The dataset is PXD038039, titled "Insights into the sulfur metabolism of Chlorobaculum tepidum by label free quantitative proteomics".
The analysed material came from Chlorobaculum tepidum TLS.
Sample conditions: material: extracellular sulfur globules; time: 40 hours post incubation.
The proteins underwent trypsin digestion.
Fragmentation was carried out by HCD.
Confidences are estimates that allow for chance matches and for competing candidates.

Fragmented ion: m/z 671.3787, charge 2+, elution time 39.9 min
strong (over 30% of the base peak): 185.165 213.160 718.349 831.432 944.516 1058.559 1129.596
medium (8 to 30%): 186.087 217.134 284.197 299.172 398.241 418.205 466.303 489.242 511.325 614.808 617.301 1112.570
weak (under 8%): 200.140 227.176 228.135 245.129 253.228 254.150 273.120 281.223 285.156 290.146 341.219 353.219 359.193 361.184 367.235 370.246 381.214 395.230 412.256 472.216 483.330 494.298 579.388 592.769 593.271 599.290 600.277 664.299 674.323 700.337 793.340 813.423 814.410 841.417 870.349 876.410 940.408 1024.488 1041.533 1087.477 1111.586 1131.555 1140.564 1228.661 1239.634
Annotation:
290.146  y2
361.184  y3
418.205  y4
489.242  y5
617.301  y6
718.349  y7
831.432  y8
944.516  y9
1058.559  y10
1129.596  y11
1228.661  y12
213.160  b2
284.197  b3
398.241  b4
511.325  b5
273.120  y2-NH3
472.216  y5-NH3
599.290  y6-H2O
600.277  y6-NH3
700.337  y7-H2O
813.423  y8-H2O
814.410  y8-NH3
1041.533  y10-NH3
1111.586  y11-H2O
1112.570  y11-NH3
381.214  b4-NH3
494.298  b5-NH3
185.165  a2
370.246  a4
483.330  a5
186.087  internal-AN
200.140  internal-NL-CO
227.176  internal-LL
228.135  internal-NL
285.156  internal-VAN
299.172  internal-ANL
341.219  internal-NLL
412.256  internal-ANLL
First choice: LVANLLTQAGADR
P(correct): 99%
Formula: C57H100N18O19 | Error: +1.2 ppm | Matched intensity: 84% | Bond coverage: 11 of 12 | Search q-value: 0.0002 | Protein: Ribose-phosphate pyrophosphokinase (prs, Q8KCQ2) | Position in protein: 111-123 | Organism: Chlorobaculum tepidum | Precursor neutral mass: 1340.743 Da